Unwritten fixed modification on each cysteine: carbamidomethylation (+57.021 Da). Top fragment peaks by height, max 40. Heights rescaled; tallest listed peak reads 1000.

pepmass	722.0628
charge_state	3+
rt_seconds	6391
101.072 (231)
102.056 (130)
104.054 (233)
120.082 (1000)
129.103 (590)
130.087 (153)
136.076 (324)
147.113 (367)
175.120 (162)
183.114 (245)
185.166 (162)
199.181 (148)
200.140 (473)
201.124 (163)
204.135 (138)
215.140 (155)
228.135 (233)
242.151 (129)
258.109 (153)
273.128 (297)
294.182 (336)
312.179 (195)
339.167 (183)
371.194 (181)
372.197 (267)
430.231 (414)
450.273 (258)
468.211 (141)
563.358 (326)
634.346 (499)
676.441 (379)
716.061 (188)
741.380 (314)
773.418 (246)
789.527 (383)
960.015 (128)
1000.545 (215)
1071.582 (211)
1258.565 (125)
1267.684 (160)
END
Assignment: QVQEFLKDGDDVIIIGVFK isolated at M+1 (0.90)
Mods: none | Formula: C100H159N23O30 | Monoisotopic mass: 2162.1623 Da | Intensity explained: 54% | Protein match: Protein disulfide-isomerase A4 (PDIA4, P13667) | Residues: 295-313
Peak assignments: a1 at 101.072, E immonium at 102.056, F immonium at 120.082, y1-H2O at 129.103, y1-NH3 at 130.087, y1 at 147.113, a2 at 200.140, b2 at 228.135, int QE at 258.109, y2 at 294.182, b3-NH3 at 339.167, y4 at 450.273, b4-NH3 at 468.211, y5 at 563.358, y6 at 676.441, p-NH3+++ at 716.061, y7 at 789.527, y17-NH3++ at 960.015, b11-NH3 at 1258.565

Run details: The sample analysed here came from Homo sapiens. Recorded for this sample: material: bladder tissue; method: LC-MS/MS, Q Exactive HF. The digestion used trypsin. Ions fragmented via HCD.